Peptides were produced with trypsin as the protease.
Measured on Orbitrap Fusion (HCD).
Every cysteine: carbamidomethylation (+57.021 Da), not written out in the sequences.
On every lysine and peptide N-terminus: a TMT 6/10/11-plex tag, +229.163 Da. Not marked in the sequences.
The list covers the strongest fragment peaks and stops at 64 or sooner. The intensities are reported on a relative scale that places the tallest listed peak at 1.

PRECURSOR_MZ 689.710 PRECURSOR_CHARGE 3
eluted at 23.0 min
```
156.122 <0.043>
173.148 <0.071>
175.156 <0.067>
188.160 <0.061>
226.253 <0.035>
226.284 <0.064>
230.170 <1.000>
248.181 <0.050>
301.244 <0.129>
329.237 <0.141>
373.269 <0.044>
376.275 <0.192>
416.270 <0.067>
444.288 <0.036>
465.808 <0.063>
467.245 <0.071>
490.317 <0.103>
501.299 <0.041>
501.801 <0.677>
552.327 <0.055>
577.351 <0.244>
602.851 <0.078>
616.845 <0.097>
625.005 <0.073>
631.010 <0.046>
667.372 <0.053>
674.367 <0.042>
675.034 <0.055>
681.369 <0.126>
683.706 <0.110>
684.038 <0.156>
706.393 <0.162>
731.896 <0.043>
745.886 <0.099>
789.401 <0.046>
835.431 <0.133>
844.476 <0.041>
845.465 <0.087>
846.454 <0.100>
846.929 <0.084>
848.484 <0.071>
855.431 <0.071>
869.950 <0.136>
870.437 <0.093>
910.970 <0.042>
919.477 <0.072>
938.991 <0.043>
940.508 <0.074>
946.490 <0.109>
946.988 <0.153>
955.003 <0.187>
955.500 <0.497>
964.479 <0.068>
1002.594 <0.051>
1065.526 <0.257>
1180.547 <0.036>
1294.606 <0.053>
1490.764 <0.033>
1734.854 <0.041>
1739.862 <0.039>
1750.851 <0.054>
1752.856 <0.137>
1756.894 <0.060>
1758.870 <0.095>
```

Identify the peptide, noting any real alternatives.
1. VSKNDTEEESNK: 0.99

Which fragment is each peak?
  230.170 tag ion
  301.244 a1
  329.237 b1
  376.275 y1
  416.270 b2
  444.288 b4 2+
  490.317 y2
  501.801 b5 2+
  552.327 b6 2+
  577.351 y3
  616.845 b7 2+
  674.367 int SKND
  681.369 b8 2+
  683.706 p-H2O 3+
  684.038 p-NH3 3+
  706.393 y4
  745.886 b9 2+
  789.401 b10 2+
  835.431 y5
  869.950 y11 2+
  964.479 y6
  1002.594 b5
  1065.526 y7
  1180.547 y8
  1294.606 y9
  1490.764 b9

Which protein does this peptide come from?
Vezatin (VEZT, Q9HBM0), residues 639 to 650.

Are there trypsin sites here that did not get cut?
1 skipped, after K3.

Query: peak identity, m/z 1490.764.
The ion observed at m/z 1490.764 is b9. It represents the first 9 residues (VSKNDTEEE), charge 1+.

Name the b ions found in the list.
b1, b2, b4, b5, b6, b7, b8, b9 and b10.